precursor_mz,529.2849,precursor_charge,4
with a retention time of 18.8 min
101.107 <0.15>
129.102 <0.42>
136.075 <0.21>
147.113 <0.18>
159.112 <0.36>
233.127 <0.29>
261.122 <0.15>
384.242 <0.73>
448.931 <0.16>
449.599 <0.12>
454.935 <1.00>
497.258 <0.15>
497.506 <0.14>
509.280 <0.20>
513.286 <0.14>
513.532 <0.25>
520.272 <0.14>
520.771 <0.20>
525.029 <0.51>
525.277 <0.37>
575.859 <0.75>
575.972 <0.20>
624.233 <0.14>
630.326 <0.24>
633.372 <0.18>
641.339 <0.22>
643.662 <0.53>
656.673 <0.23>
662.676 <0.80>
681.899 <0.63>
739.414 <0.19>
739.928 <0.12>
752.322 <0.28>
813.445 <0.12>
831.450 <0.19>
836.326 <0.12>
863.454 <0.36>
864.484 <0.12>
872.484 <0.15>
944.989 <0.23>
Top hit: KPYTM(+15.99)DPDHRLLIRNTK - confident, 99%
Modified residues: oxidation on M5
Calculated mass: 2113.1102 Da
Mass error: +0.1 ppm
Explained intensity: 78%
Cleavages seen: 8 of 16
Protein match: AP-3 complex subunit beta-1 (AP3B1, O00203)
Peak labels: 147.113 (y1+ +K) | 575.859 (y9++) | 384.242 (y9+++) | 633.372 (y10++ +D) | 681.899 (y11++ +P) | 454.935 (y11+++) | 739.414 (y12++ +D) | 863.454 (y14++ +TM(+15.99)) | 575.972 (y14+++) | 944.989 (y15++ +Y) | 630.326 (y15+++) | 662.676 (y16+++ +P) | 497.258 (y16++++) | 752.322 (b6+) | 656.673 (b16+++) | 129.102 (y1-H2O+) | 831.450 (y14-CH4SO++) | 101.107 (a1+) | 513.286 (precursor-CH4SO++++) | 525.029 (precursor-NH3++++) | 233.127 (int PY-CO) | 261.122 (int PY) | 624.233 (int PYTM(+15.99)D) | 136.075 (Y immonium) | 497.506 (y16++++ isotope) | 513.532 (precursor-CH4SO++++ isotope) | 525.277 (precursor-NH3++++ isotope)

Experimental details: This one is from Homo sapiens. The digesting enzyme was trypsin. How were the ions fragmented? By HCD.